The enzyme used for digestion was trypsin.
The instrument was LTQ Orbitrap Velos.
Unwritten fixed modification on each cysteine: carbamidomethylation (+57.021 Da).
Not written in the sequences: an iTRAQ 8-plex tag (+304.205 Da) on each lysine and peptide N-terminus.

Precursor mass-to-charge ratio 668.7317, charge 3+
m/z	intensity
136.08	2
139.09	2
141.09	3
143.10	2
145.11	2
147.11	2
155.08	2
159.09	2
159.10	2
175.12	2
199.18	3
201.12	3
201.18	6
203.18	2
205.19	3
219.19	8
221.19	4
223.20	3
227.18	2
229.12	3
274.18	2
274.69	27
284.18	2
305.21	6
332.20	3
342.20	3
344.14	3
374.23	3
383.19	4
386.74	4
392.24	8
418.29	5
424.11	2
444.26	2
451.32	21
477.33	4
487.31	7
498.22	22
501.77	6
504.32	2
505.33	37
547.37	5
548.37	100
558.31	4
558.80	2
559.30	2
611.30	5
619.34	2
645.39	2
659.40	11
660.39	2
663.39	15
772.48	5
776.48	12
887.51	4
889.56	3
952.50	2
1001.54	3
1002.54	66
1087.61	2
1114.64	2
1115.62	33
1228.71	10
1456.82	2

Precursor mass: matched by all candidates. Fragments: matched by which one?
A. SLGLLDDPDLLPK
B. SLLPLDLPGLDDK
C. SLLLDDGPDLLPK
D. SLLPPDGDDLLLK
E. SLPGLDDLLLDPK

Answer: E (SLPGLDDLLLDPK). b and y ions matched: 8 for A, 3 for B, 8 for C, 3 for D and 16 for E.

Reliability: very high
What each peak is: 155.08 = internal PG, 199.18 = internal LL-CO, 201.12 = internal LD-CO, 227.18 = internal LL, 229.12 = internal LD, 274.69 = y_2^2, 305.21 = intact tag, 332.20 = y_3^2, 344.14 = internal LDD, 383.19 = internal PGLD, 392.24 = b_1, 451.32 = y_1, 477.33 = a_2, 487.31 = b_2-H2O, 498.22 = internal PGLDD, 505.33 = b_2, 548.37 = y_2, 645.39 = y_3-H2O, 659.40 = b_4, 663.39 = y_3, 772.48 = b_5, 776.48 = y_4, 887.51 = b_6, 889.56 = y_5, 1002.54 = b_7, 1115.62 = b_8, 1228.71 = b_9, 1456.82 = b_11